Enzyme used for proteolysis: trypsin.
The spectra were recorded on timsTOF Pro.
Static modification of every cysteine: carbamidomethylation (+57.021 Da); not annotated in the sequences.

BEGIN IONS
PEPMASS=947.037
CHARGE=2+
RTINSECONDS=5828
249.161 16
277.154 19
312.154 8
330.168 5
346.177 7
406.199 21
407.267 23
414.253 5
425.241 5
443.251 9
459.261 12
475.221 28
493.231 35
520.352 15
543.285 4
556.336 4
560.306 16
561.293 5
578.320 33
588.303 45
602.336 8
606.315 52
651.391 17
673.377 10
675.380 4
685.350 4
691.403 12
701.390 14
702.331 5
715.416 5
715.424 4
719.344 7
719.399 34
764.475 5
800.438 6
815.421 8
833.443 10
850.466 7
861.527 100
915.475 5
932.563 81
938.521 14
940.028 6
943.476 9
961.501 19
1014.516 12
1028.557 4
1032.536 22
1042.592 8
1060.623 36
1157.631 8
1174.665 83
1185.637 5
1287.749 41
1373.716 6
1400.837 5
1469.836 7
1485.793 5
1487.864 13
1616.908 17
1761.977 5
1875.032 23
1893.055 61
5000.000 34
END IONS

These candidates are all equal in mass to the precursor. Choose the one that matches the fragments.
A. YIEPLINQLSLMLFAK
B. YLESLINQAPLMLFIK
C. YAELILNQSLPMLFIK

Candidate B, YLESLINQAPLMLFIK.

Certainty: firm
Assigned peaks:
mz,ion
249.161,a2
277.154,b2
312.154,int LES-H2O
330.168,int LES
406.199,b3
407.267,y3
443.251,int LESL
475.221,b4-H2O
493.231,b4
520.352,y4
578.320,a5
588.303,b5-H2O
602.336,int PLMLF
606.315,b5
651.391,y5
691.403,a6
701.390,b6-H2O
715.424,int PLMLFI
719.399,b6
764.475,y6
800.438,y14-NH3 2+
833.443,b7
861.527,y7
932.563,y8
938.521,precursor-NH3 2+
961.501,b8
1032.536,b9
1060.623,y9
1157.631,y10-NH3
1174.665,y10
1287.749,y11
1373.716,b12
1400.837,y12
1487.864,y13
1616.908,y14
1893.055,precursor